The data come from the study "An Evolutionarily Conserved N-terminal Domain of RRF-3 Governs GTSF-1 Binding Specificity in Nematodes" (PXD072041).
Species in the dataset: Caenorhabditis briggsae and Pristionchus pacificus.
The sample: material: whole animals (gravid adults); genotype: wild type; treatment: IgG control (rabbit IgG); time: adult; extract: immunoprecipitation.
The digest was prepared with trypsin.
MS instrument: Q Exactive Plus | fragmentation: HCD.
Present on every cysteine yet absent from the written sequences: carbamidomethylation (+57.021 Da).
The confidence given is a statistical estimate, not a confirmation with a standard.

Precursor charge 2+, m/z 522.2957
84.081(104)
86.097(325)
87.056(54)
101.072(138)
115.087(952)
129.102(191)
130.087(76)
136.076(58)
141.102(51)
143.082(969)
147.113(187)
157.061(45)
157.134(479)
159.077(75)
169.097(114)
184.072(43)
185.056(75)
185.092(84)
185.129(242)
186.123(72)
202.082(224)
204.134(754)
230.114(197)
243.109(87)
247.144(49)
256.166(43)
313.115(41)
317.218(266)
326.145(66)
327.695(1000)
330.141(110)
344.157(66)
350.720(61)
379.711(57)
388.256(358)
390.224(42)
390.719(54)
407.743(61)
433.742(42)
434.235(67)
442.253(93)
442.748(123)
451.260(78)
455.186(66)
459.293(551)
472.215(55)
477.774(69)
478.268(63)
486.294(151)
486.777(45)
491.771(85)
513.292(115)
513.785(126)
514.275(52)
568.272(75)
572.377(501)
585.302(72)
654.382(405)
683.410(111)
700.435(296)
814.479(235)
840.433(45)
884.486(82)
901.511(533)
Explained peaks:
| m/z | ion |
|---|---|
| 147.11 | y1 +K |
| 204.13 | y2 +G |
| 317.22 | y3 +L |
| 388.26 | y4 +A |
| 459.29 | y5 +A |
| 572.38 | y6 +L |
| 700.44 | y7 +Q |
| 350.72 | y7(2+) |
| 814.48 | y8 +N |
| 407.74 | y8(2+) |
| 901.51 | y9 +S |
| 451.26 | y9(2+) |
| 486.78 | y10(2+) +A |
| 143.08 | b2 +AA |
| 230.11 | b3 +S |
| 344.16 | b4 +N |
| 472.22 | b5 +Q |
| 585.30 | b6 +L |
| 129.10 | y1-H2O |
| 130.09 | y1-NH3 |
| 186.12 | y2-H2O |
| 683.41 | y7-NH3 |
| 884.49 | y9-NH3 |
| 442.25 | y9-H2O(2+) |
| 442.75 | y9-NH3(2+) |
| 477.77 | y10-H2O(2+) |
| 478.27 | y10-NH3(2+) |
| 326.15 | b4-H2O |
| 455.19 | b5-NH3 |
| 568.27 | b6-NH3 |
| 115.09 | a2 |
| 513.29 | precursor-H2O(2+) |
| 513.79 | precursor-NH3(2+) |
| 157.13 | int(LA-CO) |
| 159.08 | int(AS) |
| 184.07 | int(SN-H2O) |
| 185.13 | int(LA) |
| 202.08 | int(SN) |
| 243.11 | int(NQ) |
| 256.17 | int(LAA) |
| 330.14 | int(SNQ) |
| 84.08 | Imm-K-NH3 |
| 86.10 | Imm-L/I |
| 87.06 | Imm-N |
| 101.07 | Imm-Q |
Top candidate: AASNQLAALGK (firm, 99%)
Mods: none; Formula: C44H78N14O15; Calculated monoisotopic mass: 1042.5771 Da; Mass error: -0.2 ppm; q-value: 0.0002; From protein: Fructose-bisphosphate aldolase (WBGene00092066, A0A2A6BRI5); Protein's organism: Pristionchus pacificus; Order not shown by the fragments: none